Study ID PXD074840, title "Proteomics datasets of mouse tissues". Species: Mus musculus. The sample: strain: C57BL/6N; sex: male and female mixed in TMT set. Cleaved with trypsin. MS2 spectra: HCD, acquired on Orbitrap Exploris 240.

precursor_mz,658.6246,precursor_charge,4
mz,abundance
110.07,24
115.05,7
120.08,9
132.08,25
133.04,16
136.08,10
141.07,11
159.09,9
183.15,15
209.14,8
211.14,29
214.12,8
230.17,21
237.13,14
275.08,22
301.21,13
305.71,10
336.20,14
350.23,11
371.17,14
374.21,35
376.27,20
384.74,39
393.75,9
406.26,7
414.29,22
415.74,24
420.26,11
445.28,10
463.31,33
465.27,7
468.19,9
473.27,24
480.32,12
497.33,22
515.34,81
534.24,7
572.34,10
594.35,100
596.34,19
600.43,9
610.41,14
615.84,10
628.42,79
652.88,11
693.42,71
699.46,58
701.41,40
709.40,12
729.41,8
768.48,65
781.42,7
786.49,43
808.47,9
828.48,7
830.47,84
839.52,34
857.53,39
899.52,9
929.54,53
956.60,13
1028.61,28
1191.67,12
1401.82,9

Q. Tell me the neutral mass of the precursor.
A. Mass (neutral) 2630.469 Da, computed as (m/z − 1.00728) × 4.

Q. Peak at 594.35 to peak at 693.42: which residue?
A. Subtraction gives 99.07, which matches the residue mass of valine (V) (99.07).

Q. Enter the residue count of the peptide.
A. 20 residues in total.

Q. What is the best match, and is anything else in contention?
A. (tmt)-AITIASAVNC(cam)PLYVVHVMSK(tmt) (near certain)

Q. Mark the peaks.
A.
y1	376.27
y2	463.31
y3	594.35
y4	693.42
y5	830.47
y5^2	415.74
y6	929.54
y6^2	465.27
y7	1028.61
y8	1191.67
y8^2	596.34
y9^2	652.88
y10	1401.82
y10^2	701.41
y11^2	781.42
b1	301.21
b2	414.29
b3	515.34
b4	628.42
b5	699.46
b6	786.49
b7	857.53
b8	956.60
b3-18	497.33
b4-18	610.41
b6-18	768.48
b7-18	839.52
a4	600.43
internal PL-28	183.15
internal VH-28	209.14
internal PL	211.14
internal VN	214.12
internal VH	237.13
internal NC(cam)	275.08
internal VVH	336.20
internal C(cam)PL	371.17
internal PLY	374.21
internal PLYV	473.27
internal C(cam)PLY	534.24
internal PLYVV	572.34
internal PLYVVH	709.40
imm H	110.07
imm C(cam)	133.04
imm Y	136.08
intact tag	230.17

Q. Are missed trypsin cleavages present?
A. None were missed.

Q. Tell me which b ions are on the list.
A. b1, b2, b3, b4, b5, b6, b7 and b8.

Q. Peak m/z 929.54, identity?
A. The identity of the m/z 929.54 peak is y6: the last 6 residues (VHVMSK), charge 1+.

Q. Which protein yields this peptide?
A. Dihydropyrimidinase (Dpys, Q9EQF5), residues 233 to 252.